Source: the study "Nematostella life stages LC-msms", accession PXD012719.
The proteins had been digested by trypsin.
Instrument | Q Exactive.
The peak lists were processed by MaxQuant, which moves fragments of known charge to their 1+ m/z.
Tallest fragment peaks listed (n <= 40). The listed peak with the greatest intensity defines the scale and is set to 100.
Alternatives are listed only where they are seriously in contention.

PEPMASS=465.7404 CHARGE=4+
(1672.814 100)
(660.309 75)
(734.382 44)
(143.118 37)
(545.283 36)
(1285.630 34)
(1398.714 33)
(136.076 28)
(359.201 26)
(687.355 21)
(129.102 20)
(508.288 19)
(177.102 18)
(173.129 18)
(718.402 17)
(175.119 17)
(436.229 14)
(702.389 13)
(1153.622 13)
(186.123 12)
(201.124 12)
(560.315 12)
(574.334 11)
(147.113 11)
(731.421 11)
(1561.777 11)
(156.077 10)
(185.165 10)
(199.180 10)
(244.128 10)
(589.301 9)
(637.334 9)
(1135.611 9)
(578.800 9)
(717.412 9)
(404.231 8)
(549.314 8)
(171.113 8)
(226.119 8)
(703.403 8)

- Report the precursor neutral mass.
  Multiplying (m/z − 1.00728) by 4 gives a neutral mass of 1858.932 Da.

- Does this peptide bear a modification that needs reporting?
  No modification to report.

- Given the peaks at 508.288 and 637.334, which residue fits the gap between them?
  The gap is 129.046, which matches glutamate (E), residue mass 129.043.

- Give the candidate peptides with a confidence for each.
  GLQYIEERHPEFVSR, near certain

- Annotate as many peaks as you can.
  imm. Y (136.076); a2 (143.118); b2 (171.113); y1 (175.119); y7(2+) (436.229); y4 (508.288); y9(2+) (578.800); y5 (637.334); y6 (734.382); y10 (1285.630); y11 (1398.714); y12 (1561.777); y13-17 (1672.814)

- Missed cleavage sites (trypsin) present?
  1 found, after R8.

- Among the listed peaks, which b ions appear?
  b2.